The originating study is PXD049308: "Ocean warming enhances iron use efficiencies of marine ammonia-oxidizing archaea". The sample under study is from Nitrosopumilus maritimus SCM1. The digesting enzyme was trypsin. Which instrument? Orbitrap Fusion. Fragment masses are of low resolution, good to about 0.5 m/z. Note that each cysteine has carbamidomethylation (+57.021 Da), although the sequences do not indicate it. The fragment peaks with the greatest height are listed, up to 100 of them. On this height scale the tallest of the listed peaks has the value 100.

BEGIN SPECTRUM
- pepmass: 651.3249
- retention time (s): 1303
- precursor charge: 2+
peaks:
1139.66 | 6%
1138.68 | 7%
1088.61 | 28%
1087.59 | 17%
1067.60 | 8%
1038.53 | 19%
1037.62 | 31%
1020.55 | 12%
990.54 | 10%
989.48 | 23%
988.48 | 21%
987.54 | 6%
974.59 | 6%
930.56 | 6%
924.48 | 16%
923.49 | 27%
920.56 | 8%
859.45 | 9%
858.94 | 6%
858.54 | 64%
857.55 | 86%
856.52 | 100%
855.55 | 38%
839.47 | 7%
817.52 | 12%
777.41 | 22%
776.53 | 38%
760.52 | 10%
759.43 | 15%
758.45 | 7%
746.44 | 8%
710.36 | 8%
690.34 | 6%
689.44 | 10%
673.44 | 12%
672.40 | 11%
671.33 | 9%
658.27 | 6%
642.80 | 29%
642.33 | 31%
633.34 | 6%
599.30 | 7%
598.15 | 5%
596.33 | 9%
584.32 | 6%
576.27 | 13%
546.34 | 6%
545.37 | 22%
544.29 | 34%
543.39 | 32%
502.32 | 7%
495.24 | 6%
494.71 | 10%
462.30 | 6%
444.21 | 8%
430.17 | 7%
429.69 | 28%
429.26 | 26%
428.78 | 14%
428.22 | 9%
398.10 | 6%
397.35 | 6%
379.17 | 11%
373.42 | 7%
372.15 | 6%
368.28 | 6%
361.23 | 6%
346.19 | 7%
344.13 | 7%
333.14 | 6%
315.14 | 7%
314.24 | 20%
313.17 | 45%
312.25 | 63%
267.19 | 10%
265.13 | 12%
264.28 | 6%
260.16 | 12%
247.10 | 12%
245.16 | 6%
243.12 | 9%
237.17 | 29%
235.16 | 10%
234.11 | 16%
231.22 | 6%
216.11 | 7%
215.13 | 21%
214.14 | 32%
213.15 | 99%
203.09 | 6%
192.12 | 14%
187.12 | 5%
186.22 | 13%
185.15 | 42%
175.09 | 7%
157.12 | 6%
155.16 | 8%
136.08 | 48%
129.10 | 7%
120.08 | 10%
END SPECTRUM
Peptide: YTNFSLNEVSK
Confidence: confident, 99%
Modified residues: none
Molecular formula: C58H88N14O20
Error: +4.1 ppm
Share of listed intensity explained: 22%
Bond coverage: 8 of 10
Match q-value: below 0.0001
Source protein: DNA polymerase (Nmar_0948, A9A2D3)
Species: Nitrosopumilus maritimus
Measured neutral mass: 1300.635 Da
Fragment assignments: 776.53 [y7]; 642.33 [parent-H2O^2+]; 1037.62 [y9]; 237.17 [a2]; 923.49 [y8]; 777.41 [y7 iso1]; 1038.53 [y9 iso1]; 234.11 [y2]; 924.48 [y8 iso1]; 759.43 [y7-NH3]; 576.27 [y5]; 1020.55 [y9-NH3]; 265.13 [b2]; 247.10 [b2-H2O]; 672.40 [y6-NH3]; 379.17 [b3]; 120.08 [imm. F]; 689.44 [y6]; 596.33 [b5-NH3]; 129.10 [y1-H2O]; 758.45 [y7-H2O]; 333.14 [y3]; 462.30 [y4]; 690.34 [y6 iso1]; 361.23 [b3-H2O]